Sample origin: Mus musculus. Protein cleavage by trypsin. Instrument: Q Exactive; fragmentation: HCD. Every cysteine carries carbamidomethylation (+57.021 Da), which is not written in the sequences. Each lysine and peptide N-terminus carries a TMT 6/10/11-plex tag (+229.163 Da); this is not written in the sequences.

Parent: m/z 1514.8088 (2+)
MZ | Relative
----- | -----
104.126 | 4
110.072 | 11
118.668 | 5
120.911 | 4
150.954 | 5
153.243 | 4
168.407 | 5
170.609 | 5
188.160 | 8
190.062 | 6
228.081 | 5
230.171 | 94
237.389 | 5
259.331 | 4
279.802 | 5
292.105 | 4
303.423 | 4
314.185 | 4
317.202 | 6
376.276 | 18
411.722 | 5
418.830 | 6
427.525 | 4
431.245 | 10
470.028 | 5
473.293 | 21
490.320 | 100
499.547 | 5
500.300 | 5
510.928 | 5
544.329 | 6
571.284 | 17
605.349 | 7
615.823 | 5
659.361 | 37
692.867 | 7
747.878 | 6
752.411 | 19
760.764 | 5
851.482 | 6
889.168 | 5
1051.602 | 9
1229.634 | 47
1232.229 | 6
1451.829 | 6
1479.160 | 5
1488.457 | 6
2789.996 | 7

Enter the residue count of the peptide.
Length: 22 residues.

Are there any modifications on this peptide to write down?
None to report.

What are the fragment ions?
376.276: y(1) +K | 490.320: y(2) +N | 605.349: y(3) +D | 752.411: y(4) +F | 851.482: y(5) +V | 1051.602: y(7) +SL | 317.202: b(1) +S | 431.245: b(2) +N | 544.329: b(3) +I | 659.361: b(4) +D | 1229.634: b(9) | 747.878: b(11)^2 +HQ | 473.293: y(2)-17 | 110.072: imm H | 230.171: intact tag

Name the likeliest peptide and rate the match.
SNIDRLEGDHQLLQESLVFDNK, probability 99%